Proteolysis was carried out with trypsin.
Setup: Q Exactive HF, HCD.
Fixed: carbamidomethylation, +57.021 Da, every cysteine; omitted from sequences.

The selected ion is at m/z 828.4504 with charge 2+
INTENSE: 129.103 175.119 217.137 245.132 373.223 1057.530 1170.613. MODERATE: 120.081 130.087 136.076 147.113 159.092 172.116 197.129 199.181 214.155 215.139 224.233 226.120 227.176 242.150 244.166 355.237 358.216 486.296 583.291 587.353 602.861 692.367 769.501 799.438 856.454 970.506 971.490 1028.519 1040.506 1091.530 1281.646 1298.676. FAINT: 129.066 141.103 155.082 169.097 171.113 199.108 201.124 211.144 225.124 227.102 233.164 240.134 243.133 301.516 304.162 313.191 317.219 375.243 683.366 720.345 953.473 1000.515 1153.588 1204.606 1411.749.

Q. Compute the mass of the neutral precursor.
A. From (m/z − 1.00728) × 2 we get 1654.886 Da.

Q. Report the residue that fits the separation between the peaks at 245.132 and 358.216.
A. The spacing comes out at 113.084. That corresponds to leucine or isoleucine (L/I), residue mass 113.084.

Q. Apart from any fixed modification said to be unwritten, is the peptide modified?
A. Nope.

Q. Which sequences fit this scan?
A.
1. MLIQLSNGPDTLPTR, 90%

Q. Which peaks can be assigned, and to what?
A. 155.082 -> internal GP, 171.113 -> internal PT-CO, 175.119 -> y1, 197.129 -> internal TL-H2O, 199.108 -> internal PT, 199.181 -> internal LI-CO, 201.124 -> internal LS, 211.144 -> internal LP, 214.155 -> internal IQ-CO, 215.139 -> internal TL, 217.137 -> a2, 227.176 -> internal LI, 242.150 -> internal IQ, 245.132 -> b2, 355.237 -> internal LIQ, 358.216 -> b3, 373.223 -> y3, 587.353 -> y5, 799.438 -> y7, 856.454 -> y8, 953.473 -> y9-NH3, 970.506 -> y9, 1040.506 -> y10-NH3, 1057.530 -> y10, 1153.588 -> y11-NH3, 1170.613 -> y11, 1281.646 -> y12-NH3, 1298.676 -> y12, 1411.749 -> y13
Likely co-fragmented peptide: FLDAGDRGPVHLLGNSLGGAVCTR/3 at m/z 828.10, with 720.345 -> y7, 1028.519 -> b10, 1091.530 -> y11, 1204.606 -> y12